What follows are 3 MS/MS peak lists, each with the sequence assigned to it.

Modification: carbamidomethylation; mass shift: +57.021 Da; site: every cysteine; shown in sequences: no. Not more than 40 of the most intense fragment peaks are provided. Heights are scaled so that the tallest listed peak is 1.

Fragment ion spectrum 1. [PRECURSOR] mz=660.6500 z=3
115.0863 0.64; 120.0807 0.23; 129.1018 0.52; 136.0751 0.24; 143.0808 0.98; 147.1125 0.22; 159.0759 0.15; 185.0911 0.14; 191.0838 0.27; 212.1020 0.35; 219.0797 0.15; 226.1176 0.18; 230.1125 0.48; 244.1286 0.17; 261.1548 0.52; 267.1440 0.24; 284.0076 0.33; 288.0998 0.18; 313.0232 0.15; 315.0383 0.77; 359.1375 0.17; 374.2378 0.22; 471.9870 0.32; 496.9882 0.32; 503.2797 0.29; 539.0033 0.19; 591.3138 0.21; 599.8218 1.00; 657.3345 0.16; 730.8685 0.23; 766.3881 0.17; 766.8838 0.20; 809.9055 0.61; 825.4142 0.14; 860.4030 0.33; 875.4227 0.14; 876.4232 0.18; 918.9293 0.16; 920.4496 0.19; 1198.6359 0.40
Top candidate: AASMSAFDPLKNQDEINK as its M+1 isotope
Reliability: 0.90
Other possibilities: none
Explained intensity: 69% | Cleavages seen: 12 of 17 | Order not shown by the fragments: P9-K11, N12-D14
Fragment matches: [(599.8218, "y10++"), (143.0808, "b2"), (115.0863, "a2"), (809.9055, "y14++"), (261.1548, "y2"), (129.1018, "y1-H2O"), (230.1125, "b3"), (1198.6359, "y10"), (212.1020, "b3-H2O"), (860.4030, "y7"), (503.2797, "y4"), (191.0838, "int SM-CO"), (120.0807, "imm. F"), (730.8685, "y12++"), (374.2378, "y3"), (147.1125, "y1"), (591.3138, "y10-NH3++"), (766.8838, "y13++ 13C"), (244.1286, "y2-NH3"), (766.3881, "y13++"), (657.3345, "y11++"), (219.0797, "int SM"), (159.0759, "int AS"), (875.4227, "y15++")]

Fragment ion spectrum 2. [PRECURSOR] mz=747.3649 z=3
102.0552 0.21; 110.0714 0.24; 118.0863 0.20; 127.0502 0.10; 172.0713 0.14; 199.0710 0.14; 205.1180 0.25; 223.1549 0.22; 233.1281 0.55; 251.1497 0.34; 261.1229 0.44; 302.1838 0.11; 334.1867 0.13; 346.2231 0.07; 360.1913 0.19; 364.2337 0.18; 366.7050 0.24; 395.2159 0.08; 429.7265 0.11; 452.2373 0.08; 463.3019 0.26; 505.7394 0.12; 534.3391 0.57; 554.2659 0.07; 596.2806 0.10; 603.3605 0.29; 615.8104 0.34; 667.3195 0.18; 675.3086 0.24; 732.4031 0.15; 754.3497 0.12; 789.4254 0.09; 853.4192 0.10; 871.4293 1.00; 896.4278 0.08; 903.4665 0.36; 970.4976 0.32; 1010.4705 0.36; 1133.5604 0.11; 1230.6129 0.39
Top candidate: (+43.01)-HIIVACEGSPYVPVHFDASV
Reliability: 0.90
Other possibilities: none
Explained intensity: 60% | Cleavages seen: 7 of 19 | Order not shown by the fragments: H1-S9, P13-V14, H15-A18
Fragment matches: [(871.4293, "y8"), (233.1281, "int PY-CO"), (261.1229, "int PY"), (1230.6129, "y11"), (1010.4705, "b9"), (615.8104, "y11++"), (970.4976, "y9"), (205.1180, "y2"), (110.0714, "imm. H"), (675.3086, "y6"), (102.0552, "imm. E"), (118.0863, "y1"), (360.1913, "int PYV"), (667.3195, "int PVHFDA"), (334.1867, "int PVH"), (505.7394, "b9++"), (1133.5604, "y10"), (596.2806, "int PVHFD"), (853.4192, "y8-H2O"), (554.2659, "b10++")]

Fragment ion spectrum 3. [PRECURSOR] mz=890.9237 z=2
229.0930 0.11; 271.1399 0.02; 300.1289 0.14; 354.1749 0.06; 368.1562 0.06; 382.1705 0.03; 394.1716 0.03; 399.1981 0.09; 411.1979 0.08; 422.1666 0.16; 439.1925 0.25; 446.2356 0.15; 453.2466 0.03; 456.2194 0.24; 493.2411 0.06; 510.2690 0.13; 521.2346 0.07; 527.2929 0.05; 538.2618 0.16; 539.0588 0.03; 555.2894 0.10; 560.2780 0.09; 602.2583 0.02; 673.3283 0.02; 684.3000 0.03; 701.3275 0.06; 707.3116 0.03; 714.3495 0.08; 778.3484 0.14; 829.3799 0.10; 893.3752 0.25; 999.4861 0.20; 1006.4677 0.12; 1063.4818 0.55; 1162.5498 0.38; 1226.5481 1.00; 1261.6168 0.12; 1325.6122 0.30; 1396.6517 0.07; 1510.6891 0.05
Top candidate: GVNNAVYGIDAM(+15.99)NPSSR
Reliability: 0.99
Other possibilities: none
Explained intensity: 87% | Cleavages seen: 11 of 16 | Order not shown by the fragments: G1-N3, P14-R17
Fragment matches: [(1226.5481, "y11"), (1063.4818, "y10"), (1162.5498, "y11-CH4SO"), (1325.6122, "y12"), (893.3752, "y8"), (439.1925, "b5-NH3"), (456.2194, "b5"), (999.4861, "y10-CH4SO"), (538.2618, "b6-NH3"), (446.2356, "y4"), (300.1289, "int NNA"), (778.3484, "y7"), (1261.6168, "y12-CH4SO"), (1006.4677, "y9"), (229.0930, "int NN"), (555.2894, "b6"), (829.3799, "y8-CH4SO"), (399.1981, "int VNNA"), (560.2780, "y5"), (714.3495, "y7-CH4SO"), (1396.6517, "y13"), (368.1562, "b4-NH3"), (701.3275, "b7-NH3"), (1510.6891, "y14"), (527.2929, "a6"), (707.3116, "y6"), (271.1399, "b3")]

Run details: The material is from Homo sapiens. Precursor fragmentation: HCD.